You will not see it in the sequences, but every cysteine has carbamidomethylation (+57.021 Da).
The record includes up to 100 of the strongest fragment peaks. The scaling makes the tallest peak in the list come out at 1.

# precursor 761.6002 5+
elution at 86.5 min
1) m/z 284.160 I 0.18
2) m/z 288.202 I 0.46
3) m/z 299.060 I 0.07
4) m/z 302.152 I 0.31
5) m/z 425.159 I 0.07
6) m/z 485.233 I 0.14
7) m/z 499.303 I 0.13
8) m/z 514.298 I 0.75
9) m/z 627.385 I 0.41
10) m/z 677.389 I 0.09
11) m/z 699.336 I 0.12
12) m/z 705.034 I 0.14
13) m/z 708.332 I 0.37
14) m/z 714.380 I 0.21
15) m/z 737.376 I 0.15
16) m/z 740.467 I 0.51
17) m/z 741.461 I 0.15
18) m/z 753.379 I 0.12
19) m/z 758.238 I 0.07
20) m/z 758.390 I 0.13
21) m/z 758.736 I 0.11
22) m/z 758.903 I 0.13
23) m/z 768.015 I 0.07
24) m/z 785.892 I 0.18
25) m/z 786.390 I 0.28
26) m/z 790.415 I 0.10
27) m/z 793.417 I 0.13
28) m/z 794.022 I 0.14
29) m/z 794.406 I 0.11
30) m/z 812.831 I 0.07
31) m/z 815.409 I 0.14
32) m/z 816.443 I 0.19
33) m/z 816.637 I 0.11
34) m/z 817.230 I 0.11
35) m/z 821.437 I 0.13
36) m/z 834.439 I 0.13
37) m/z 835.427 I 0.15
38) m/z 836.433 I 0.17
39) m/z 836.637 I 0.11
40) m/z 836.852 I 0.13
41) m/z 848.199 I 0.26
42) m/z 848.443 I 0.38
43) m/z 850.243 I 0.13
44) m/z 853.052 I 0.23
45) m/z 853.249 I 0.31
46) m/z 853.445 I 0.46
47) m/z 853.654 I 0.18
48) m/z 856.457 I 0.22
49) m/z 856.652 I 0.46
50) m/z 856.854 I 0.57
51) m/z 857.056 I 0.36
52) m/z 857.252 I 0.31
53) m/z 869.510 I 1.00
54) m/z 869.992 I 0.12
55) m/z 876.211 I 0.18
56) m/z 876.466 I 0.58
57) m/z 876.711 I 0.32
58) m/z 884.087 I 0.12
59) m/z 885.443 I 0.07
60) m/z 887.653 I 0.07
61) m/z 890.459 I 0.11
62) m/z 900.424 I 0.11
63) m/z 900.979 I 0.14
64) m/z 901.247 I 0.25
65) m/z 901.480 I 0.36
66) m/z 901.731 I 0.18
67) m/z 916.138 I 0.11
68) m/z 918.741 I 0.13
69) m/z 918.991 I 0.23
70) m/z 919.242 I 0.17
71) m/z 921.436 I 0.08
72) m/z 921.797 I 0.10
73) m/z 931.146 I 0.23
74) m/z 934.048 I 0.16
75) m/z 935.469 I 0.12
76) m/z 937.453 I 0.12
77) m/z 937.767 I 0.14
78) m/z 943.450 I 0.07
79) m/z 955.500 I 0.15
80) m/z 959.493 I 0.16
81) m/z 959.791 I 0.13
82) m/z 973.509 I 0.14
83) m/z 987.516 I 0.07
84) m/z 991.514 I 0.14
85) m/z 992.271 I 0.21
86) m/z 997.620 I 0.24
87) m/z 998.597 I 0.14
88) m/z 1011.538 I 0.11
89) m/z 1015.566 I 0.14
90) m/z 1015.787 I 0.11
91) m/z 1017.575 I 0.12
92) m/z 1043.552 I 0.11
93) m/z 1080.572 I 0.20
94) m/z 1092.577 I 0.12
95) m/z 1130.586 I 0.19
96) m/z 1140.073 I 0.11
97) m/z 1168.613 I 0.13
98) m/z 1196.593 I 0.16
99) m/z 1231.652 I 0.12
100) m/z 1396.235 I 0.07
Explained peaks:
y2 +IR: 288.20
y4 +PE: 514.30
y5 +L: 627.39
y6 +L: 740.47
y7 +E: 869.51
y8 +K: 997.62
y8 2+: 499.30
y14 2+: 869.99
y15 2+ +K: 934.05
y16 2+ +Y: 1015.57
y16 3+: 677.39
y25 3+: 973.51
b3 +MAV: 302.15
b7: 786.39
b8 +V: 885.44
b11-NH3: 1196.59
a7: 758.39
int. LNEQ: 485.23
Peptide call: MAVLNEQVKEAEGSSAEYKKEIEELKELLPEIR at M+1
Confidence: 90%
Mods: none
Calculated monoisotopic mass: 3801.9710 Da
Explained intensity: 27%
Bond coverage: 12 of 32
Protein's organism: Homo sapiens
Precursor neutral mass: 3802.965 Da (M+1 peak)
Stretches of unproven order: M1-V3, L4-Q7, K9-E17, K20-L25, P30-E31, I32-R33

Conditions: This sample is of Homo sapiens origin. Experimental condition: clinical group: rheumatoid arthritis; material: CD14+ monocytes; method: LC-MS/MS Q Exactive. The proteins underwent trypsin digestion. Dissociation method: HCD.